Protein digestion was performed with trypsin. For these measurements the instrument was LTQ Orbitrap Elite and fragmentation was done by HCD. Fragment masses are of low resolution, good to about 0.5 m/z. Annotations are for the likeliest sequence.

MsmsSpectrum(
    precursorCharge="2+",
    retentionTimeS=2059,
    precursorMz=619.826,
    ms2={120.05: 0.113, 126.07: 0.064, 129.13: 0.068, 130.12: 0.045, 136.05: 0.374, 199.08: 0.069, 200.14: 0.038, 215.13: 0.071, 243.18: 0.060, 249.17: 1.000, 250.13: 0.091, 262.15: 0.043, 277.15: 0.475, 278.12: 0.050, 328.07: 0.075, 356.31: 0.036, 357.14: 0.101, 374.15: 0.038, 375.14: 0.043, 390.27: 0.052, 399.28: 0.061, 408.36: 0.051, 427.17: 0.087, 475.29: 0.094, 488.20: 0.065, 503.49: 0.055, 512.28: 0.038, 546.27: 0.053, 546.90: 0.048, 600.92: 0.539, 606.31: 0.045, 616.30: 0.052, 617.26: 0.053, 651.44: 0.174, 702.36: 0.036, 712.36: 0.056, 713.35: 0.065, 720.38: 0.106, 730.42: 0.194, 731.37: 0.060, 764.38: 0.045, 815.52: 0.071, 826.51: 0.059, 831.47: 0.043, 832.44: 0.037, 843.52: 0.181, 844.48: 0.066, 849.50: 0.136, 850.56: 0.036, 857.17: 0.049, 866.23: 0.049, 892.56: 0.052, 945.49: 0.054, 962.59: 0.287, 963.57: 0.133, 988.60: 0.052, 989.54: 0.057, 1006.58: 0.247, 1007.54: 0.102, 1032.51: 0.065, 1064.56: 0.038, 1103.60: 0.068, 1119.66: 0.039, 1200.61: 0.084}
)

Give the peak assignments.
* 120.05 = y1
* 475.29 = y4
* 606.31 = y5
* 720.38 = y6
* 849.50 = y7
* 962.59 = y8
* 277.15 = b2
* 390.27 = b3
* 764.38 = b6
* 892.56 = b7
* 1006.58 = b8
* 1119.66 = b9
* 215.13 = y2-H2O
* 702.36 = y6-H2O
* 831.47 = y7-H2O
* 945.49 = y8-NH3
* 616.30 = b5-NH3
* 988.60 = b8-H2O
* 989.54 = b8-NH3
* 249.17 = a2
* 850.56 = y7 isotope
* 963.57 = y8 isotope
* 1007.54 = b8 isotope

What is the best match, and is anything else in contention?
YIIENMKNIT
Match confidence: very strong
Competing matches: none

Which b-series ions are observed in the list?
b2, b3, b6, b7, b8 and b9.